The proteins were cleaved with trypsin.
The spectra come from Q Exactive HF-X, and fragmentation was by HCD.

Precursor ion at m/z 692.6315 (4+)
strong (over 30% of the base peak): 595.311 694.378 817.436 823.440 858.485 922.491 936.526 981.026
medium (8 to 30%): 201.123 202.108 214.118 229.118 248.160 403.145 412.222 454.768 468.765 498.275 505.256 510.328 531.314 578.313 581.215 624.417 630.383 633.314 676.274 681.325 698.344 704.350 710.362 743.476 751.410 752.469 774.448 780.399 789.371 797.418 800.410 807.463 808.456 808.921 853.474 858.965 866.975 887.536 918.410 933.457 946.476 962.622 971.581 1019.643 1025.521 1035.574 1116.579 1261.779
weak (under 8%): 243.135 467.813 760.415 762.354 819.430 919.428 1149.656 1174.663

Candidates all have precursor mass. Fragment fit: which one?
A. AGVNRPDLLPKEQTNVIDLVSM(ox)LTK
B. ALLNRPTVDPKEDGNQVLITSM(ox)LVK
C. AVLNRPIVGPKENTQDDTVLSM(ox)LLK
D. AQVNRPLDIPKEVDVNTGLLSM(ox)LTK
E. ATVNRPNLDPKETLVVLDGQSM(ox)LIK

The answer is A.

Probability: 99%
Explained peaks: 248.160 -> y2, 595.311 -> y5, 694.378 -> y6, 807.463 -> y7, 922.491 -> y8, 1035.574 -> y9, 498.275 -> b5, 710.362 -> b7, 823.440 -> b8, 412.222 -> b8^2, 936.526 -> b9, 468.765 -> b9^2, 760.415 -> b14^2, 817.436 -> b15^2, 866.975 -> b16^2, 578.313 -> b16^3, 981.026 -> b18^2, 531.314 -> y5-CH4SO, 630.383 -> y6-CH4SO, 858.485 -> y8-CH4SO, 971.581 -> y9-CH4SO, 858.965 -> y15-H2O^2, 751.410 -> b14-H2O^2, 808.921 -> b15-NH3^2, 201.123 -> int. DL-CO, 214.118 -> int. VN, 229.118 -> int. DL, 698.344 -> int. PKEQTN
Probably co-isolated: RLVVIGGGPIGLELAQAMQR, charge 3, m/z 693.40; its peaks: 505.256 -> y4, 633.314 -> y5, 704.350 -> y6, 946.476 -> y8, 1116.579 -> y10